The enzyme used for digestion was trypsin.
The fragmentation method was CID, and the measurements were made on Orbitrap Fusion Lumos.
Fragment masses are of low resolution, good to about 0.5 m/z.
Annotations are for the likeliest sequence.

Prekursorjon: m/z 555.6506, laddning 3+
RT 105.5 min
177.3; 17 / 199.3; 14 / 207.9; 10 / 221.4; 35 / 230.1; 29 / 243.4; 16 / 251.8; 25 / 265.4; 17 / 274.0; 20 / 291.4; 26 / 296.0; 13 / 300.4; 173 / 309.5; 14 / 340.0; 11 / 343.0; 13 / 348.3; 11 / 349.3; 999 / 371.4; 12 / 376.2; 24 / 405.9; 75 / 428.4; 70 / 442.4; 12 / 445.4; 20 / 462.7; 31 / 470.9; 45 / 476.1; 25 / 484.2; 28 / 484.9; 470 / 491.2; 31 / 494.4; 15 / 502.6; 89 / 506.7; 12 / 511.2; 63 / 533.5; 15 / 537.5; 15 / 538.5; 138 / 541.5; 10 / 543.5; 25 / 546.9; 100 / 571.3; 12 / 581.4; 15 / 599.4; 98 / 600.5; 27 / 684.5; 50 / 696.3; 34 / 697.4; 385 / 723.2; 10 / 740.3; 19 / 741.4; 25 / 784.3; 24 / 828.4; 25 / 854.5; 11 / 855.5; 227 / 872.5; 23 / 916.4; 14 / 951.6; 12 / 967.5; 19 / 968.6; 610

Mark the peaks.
{"376.2": "y1+", "697.4": "y4+", "349.3": "y4++", "405.9": "y5++", "462.7": "y6++", "491.2": "y7++", "684.5": "b4+", "741.4": "b5+", "855.5": "b6+", "428.4": "b6++", "968.6": "b7+", "484.9": "b7++", "445.4": "y2-H3PO4+", "251.8": "y3-H3PO4++", "599.4": "y4-H3PO4+", "300.4": "y4-H3PO4++"}

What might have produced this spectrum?
1. [TMT6plex]-LDLLGNLPGS[Phospho]K[TMT6plex], probability 99%